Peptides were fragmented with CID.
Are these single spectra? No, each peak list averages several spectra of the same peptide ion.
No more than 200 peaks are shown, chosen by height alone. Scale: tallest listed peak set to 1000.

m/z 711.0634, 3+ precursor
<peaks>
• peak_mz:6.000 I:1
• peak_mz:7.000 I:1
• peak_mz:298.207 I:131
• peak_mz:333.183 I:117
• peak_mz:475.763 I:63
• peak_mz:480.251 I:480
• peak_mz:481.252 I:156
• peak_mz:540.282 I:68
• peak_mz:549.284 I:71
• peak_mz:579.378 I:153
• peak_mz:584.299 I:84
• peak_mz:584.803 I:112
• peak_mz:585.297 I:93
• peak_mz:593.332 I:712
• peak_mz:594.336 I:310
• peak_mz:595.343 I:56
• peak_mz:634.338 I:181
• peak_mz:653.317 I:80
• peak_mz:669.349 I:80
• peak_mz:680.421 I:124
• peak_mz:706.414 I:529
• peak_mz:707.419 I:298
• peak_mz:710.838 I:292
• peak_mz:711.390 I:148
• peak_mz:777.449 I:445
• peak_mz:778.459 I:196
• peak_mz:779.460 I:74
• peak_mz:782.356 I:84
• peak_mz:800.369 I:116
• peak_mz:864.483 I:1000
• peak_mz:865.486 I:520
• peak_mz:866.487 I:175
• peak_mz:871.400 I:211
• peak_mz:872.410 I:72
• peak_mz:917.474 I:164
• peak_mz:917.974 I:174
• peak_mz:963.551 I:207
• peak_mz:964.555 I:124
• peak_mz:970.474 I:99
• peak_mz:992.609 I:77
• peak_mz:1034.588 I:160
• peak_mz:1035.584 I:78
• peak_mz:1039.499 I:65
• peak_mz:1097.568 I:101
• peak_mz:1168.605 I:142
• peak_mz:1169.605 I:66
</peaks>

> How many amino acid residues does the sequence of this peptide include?
It has 21 residues.

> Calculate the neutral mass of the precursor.
2130.168 Da = 3 × (m/z − 1.00728).

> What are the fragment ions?
298.207 -> b3 | 333.183 -> y3 | 480.251 -> y4 | 481.252 -> y4 iso1 | 579.378 -> b6 | 584.299 -> internal PLATNS | 593.332 -> y5 | 594.336 -> y5 iso1 | 595.343 -> y5 iso2 | 669.349 -> y13^2+ | 680.421 -> b7 | 706.414 -> y6 | 707.419 -> y6 iso1 | 777.449 -> y7 | 778.459 -> y7 iso1 | 779.460 -> y7 iso2 | 864.483 -> y8 | 865.486 -> y8 iso1 | 866.487 -> y8 iso2 | 917.474 -> y18^2+ | 917.974 -> y18^2+ iso1 | 963.551 -> y9 | 964.555 -> y9 iso1 | 1034.588 -> y10 | 1035.584 -> y10 iso1 | 1097.568 -> b11 | 1168.605 -> b12 | 1169.605 -> b12 iso1

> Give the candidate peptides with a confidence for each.
IALPLATNSSEAVSAIIFASR (almost certain)